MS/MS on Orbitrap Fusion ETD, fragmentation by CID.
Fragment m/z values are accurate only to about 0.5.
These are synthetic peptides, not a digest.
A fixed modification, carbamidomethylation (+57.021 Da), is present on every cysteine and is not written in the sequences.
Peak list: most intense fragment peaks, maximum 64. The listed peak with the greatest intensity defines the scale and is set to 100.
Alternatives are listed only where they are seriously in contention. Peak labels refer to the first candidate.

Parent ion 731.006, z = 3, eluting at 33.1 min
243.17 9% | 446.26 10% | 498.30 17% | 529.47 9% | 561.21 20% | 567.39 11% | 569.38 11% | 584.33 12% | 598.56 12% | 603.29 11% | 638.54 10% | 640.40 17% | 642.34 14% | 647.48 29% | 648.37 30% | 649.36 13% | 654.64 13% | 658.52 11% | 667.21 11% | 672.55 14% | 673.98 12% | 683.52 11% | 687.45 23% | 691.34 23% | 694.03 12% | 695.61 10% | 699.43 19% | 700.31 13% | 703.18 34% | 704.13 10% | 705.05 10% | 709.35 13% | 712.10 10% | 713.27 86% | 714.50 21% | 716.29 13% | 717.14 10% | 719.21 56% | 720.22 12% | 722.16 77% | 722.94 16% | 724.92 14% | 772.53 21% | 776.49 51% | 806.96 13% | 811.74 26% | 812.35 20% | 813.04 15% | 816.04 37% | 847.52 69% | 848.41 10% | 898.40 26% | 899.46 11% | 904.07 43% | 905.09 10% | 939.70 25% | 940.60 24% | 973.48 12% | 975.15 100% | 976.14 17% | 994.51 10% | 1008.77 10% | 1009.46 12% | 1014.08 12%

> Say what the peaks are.
975.15 [y19^2]; 847.52 [y16^2]; 776.49 [y14^2]; 904.07 [y17^2]; 816.04 [b16^2]; 648.37 [y6]; 647.48 [b13^2]; 898.40 [y8]; 939.70 [y18^2]; 691.34 [y12^2]; 772.53 [b15^2]; 561.21 [y5]; 640.40 [b7]; 498.30 [b5]; 649.36 [y6 iso1]; 973.48 [b19^2]; 569.38 [b6]; 567.39 [b12^2]; 899.46 [y8 iso1]; 446.26 [y4]; 243.17 [b2]

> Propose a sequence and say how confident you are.
LEAALAAGLHDACYSSDEAAR 99%

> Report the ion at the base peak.
For m/z 975.15, the assignment is y19^2: the last 19 residues (AALAAGLHDACYSSDEAAR), charge 2+.

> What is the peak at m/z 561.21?
Identity of m/z 561.21: y5 - the last 5 residues (DEAAR), charge 1+.

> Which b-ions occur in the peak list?
b2, b5, b6, b7, b12, b13, b15, b16 and b19.

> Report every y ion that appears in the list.
y4, y5, y6, y8, y12, y14, y16, y17, y18 and y19.